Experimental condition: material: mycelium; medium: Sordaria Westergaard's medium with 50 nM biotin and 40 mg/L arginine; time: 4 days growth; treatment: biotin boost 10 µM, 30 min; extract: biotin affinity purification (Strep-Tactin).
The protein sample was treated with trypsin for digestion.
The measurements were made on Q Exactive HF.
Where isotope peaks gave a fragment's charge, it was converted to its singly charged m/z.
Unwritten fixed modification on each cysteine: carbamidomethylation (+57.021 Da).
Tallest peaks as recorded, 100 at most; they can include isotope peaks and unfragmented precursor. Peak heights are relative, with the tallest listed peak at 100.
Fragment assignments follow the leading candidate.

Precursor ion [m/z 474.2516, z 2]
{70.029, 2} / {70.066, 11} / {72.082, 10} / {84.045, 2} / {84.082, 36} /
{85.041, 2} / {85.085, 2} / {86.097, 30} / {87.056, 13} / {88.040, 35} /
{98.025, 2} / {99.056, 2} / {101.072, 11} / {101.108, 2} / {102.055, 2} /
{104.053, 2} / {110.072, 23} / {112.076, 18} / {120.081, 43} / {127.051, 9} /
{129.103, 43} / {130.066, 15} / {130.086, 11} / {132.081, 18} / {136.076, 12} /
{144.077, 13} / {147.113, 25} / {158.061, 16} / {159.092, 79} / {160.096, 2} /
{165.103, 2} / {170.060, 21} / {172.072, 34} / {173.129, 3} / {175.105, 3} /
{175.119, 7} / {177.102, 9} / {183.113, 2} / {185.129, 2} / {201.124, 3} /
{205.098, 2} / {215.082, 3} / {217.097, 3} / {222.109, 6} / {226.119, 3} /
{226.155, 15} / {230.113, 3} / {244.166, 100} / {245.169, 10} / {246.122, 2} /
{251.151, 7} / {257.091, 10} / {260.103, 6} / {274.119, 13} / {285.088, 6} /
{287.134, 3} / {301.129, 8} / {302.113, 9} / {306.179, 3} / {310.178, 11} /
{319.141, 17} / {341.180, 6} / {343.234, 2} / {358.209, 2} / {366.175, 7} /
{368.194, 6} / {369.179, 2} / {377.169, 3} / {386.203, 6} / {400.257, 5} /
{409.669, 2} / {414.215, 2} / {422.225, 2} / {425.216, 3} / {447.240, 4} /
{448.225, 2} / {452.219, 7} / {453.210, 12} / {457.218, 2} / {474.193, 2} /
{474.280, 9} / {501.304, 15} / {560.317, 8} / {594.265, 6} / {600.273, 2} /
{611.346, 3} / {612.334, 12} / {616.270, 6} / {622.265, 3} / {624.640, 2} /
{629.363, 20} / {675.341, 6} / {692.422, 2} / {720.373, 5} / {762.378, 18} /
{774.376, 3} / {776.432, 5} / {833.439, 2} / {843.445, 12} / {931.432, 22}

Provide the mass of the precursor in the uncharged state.
From (m/z − 1.00728) × 2 we get 946.489 Da.

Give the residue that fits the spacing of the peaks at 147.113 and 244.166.
The gap equals 97.053 and corresponds to proline (P), which has a residue mass of 97.053.

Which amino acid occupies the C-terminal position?
Residue: lysine (K).

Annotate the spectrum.
70.066 immonium P, 72.082 immonium V, 84.045 immonium Q-NH3, 84.082 immonium K-NH3, 85.085 immonium K-NH3 M+1, 87.056 a1, 101.072 immonium Q, 101.108 immonium K, 120.081 immonium F, 129.103 y1-H2O, 130.086 y1-NH3, 144.077 a2, 147.113 y1, 172.072 b2, 226.155 y2-H2O, 244.166 y2, 245.169 y2 M+1, 287.134 int(QTG), 301.129 b3-H2O, 302.113 b3-NH3, 306.179 y6-H2O++, 319.141 b3, 343.234 y3, 386.203 int(QTGV), 400.257 y4, 501.304 y5, 611.346 y6-H2O, 612.334 y6-NH3, 629.363 y6, 776.432 y7

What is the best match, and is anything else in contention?
1) NGFQTGVPK (near certain, 99%)

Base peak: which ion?
m/z: 244.166 | Ion: y2 | Description: the last 2 residues (PK), charge 1+

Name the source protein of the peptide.
Ribosomal protein L37 (SMACR_05410, A0A8S8ZMG4), residues 76 to 84.